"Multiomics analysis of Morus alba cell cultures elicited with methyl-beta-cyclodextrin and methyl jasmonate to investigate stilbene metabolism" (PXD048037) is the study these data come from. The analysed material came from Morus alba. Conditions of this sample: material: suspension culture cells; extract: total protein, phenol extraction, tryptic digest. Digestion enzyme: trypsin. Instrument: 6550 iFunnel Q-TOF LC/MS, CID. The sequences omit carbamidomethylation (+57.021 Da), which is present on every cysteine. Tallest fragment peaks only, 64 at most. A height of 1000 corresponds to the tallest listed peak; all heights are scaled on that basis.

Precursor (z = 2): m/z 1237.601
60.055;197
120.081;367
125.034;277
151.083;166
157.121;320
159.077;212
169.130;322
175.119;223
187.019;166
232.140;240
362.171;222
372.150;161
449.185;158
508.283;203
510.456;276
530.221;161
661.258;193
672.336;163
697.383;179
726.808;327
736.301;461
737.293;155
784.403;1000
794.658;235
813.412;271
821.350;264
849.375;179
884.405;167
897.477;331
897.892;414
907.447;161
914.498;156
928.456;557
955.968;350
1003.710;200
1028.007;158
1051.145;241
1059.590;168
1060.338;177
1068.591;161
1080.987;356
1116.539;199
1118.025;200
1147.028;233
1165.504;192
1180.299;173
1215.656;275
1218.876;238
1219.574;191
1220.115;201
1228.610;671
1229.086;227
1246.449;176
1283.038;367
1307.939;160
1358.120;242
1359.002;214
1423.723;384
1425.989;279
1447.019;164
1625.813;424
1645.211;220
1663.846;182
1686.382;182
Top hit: DVFGT[+27.9949]MGLSDQDIVALSGGHTLGR
Match probability: 25%
Alternatives: [+27.9949]-DVFGTMGLSDQDIVALSGGHTLGR [5%]
What each peak is (top candidate): immonium F at 120.08; y1 at 175.12; y2 at 232.14; b3 at 362.17; b5-H2O at 530.22; b6-H2O at 661.26; y7 at 697.38; b7 at 736.30; y8 at 784.40; y16 2+ at 813.41; b8 at 849.38; y9 at 897.48; parent-H2O 2+ at 1228.61; parent-NH3 2+ at 1229.09; y16 at 1625.81